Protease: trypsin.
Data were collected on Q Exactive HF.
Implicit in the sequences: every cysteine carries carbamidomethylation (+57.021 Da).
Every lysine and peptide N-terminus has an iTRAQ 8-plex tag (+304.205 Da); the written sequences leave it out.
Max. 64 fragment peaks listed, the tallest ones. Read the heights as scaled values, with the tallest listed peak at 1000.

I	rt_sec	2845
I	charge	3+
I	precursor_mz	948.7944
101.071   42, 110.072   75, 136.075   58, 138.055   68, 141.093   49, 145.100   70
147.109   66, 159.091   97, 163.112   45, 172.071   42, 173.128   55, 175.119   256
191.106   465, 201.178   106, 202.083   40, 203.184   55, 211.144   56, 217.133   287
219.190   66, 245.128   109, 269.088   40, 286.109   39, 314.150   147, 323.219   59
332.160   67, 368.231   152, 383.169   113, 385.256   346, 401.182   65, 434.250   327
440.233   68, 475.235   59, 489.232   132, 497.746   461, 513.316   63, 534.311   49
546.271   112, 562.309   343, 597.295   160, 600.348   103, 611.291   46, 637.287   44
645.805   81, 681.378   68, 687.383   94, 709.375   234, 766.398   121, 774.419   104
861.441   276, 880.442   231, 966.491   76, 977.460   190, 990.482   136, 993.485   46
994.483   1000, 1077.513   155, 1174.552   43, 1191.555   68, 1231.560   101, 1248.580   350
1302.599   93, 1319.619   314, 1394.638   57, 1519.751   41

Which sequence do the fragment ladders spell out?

The neutral mass calculated from the precursor m/z 948.7944 and charge 3+ is 2843.361 Da.

y fragments, read from the C-terminus, starting with one water and one proton (19.018):
y1 175.119: +156.101 = R
y3 385.256: +210.137 = tentatively L/I + P, order unknown
y4 513.316: +128.060 = Q
y5 600.348: +87.032 = S
y6 687.383: +87.035 = S
y7 774.419: +87.036 = S
y8 861.441: +87.022 = S
y9 990.482: +129.041 = E
y10 1077.513: +87.031 = S
y11 1191.555: +114.042 = N
y12 1248.580: +57.025 = G
y13 1319.619: +71.039 = A
y15 1519.751: +200.132 = tentatively L/I + S, or T + V, order unknown
Subtract the last y ion from the whole peptide (MH+): 1324.62 = an unassigned stretch

Starting from a proton (1.007), the b series reads from the N-terminus:
b1 434.250: +433.243 = E with the terminal +304.21
b2 562.309: +128.059 = Q
b3 709.375: +147.066 = F
b4 766.398: +57.023 = G
b5 880.442: +114.044 = N
b6 994.483: +114.041 = N

The complement of y 1519.751 lies 331.14 from b 994.483: an unassigned stretch

Combined: EQFGNN<331.14><200.132>AGNSESSSSQ<210.137>R. These steps give only the mass of each gap.

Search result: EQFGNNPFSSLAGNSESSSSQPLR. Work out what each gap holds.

331.14 = PFS (calculated 331.153)
200.132 = SL (calculated 200.116)
210.137 = PL (calculated 210.137)
Whole peptide: calculated 2843.363 Da, measured 2843.361.

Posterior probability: 99%
Explained peaks:
- 101.071: imm(Q)
- 172.071: internal GN
- 175.119: y1
- 202.083: internal NS
- 211.144: internal PL
- 217.133: internal PF-CO
- 245.128: internal PF
- 314.150: internal PFS-H2O
- 332.160: internal PFS
- 368.231: y3-NH3
- 383.169: internal GNNP
- 385.256: y3
- 434.250: b1
- 513.316: y4
- 534.311: a2
- 562.309: b2
- 600.348: y5
- 681.378: a3
- 687.383: y6
- 709.375: b3
- 766.398: b4
- 774.419: y7
- 861.441: y8
- 880.442: b5
- 966.491: a6
- 977.460: b6-NH3
- 990.482: y9
- 994.483: b6
- 1077.513: y10
- 1174.552: y11-NH3
- 1191.555: y11
- 1231.560: y12-NH3
- 1248.580: y12
- 1302.599: y13-NH3
- 1319.619: y13
- 1394.638: b10-H2O
- 1519.751: y15